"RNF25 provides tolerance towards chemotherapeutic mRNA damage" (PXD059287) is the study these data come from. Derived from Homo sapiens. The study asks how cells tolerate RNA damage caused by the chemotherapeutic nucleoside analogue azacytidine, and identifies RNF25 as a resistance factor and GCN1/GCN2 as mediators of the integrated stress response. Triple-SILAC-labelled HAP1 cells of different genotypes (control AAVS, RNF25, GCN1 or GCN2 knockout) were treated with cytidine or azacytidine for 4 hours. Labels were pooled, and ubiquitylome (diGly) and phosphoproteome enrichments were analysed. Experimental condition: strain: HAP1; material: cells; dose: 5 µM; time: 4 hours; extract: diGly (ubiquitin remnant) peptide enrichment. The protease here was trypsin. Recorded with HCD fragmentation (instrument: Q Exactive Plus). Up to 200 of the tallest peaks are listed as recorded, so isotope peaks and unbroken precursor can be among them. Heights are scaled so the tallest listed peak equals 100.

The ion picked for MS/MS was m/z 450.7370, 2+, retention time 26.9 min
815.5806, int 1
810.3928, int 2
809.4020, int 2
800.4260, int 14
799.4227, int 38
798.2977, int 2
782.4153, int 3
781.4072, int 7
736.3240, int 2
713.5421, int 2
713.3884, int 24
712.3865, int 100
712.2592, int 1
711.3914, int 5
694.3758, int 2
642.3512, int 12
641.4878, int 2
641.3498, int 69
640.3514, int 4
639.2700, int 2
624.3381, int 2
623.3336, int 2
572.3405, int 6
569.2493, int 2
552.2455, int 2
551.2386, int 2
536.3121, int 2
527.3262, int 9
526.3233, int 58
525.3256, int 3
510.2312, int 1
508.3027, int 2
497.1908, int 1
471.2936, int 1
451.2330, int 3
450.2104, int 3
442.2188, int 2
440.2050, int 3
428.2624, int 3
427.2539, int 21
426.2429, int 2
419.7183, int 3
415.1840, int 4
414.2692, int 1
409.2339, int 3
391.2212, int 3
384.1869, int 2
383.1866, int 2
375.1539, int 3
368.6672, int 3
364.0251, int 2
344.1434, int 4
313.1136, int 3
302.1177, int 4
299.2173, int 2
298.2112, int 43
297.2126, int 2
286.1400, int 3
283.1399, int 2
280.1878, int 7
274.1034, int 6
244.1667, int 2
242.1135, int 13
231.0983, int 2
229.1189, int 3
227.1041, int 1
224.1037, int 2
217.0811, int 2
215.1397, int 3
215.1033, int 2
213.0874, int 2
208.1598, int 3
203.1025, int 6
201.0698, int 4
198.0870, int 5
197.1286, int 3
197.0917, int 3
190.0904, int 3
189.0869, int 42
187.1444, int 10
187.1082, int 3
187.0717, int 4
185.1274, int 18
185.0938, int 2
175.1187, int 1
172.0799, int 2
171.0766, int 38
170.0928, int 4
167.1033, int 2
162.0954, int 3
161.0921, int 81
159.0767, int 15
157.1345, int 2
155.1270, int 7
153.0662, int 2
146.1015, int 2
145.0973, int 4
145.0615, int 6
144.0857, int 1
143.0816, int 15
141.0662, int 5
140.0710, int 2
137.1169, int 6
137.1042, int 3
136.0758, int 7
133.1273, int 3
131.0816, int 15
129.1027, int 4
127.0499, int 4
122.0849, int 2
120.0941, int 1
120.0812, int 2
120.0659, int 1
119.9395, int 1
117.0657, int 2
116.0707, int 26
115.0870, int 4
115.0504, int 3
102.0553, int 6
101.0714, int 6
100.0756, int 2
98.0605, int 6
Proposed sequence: TSADVEIR(+10) [0.99]
Elemental formula: C30[13C]6H63N7[15N]4O15; Calculated mass: 899.4588 Da; Share of listed intensity explained: 71%; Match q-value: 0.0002; Source protein: Helicase SRCAP (SRCAP, Q6ZRS2); Protein positions: 2724-2731; Organism: Homo sapiens; Neutral mass: 899.459 Da
Annotation: 712.3865 is y6, 161.0921 is a2, 641.3498 is y5, 526.3233 is y4, 298.2112 is y2, 189.0869 is b2, 799.4227 is y7, 171.0766 is b2-H2O, 713.3884 is y6 isotope, 427.2539 is y3, 185.1274 is y1, 159.0767 is int SA, 131.0816 is int SA-CO, 800.4260 is y7 isotope, 242.1135 is b3-H2O, 642.3512 is y5 isotope, 527.3262 is y4 isotope, 781.4072 is y7-H2O, 274.1034 is int SAD, 102.0553 is immonium E, 141.0662 is int SA-H2O, 344.1434 is int DVE, 415.1840 is int ADVE, 187.0717 is int AD, 190.0904 is b2 isotope, 375.1539 is b4, 229.1189 is int VE, 286.1400 is int ADV, 187.1082 is int DV-CO, 162.0954 is a2 isotope, 782.4153 is y7-H2O isotope, 694.3758 is y6-H2O, 172.0799 is b2-H2O isotope, 299.2173 is y2 isotope, 442.2188 is precursor-NH3²⁺, 623.3336 is y5-H2O, 215.1033 is int DV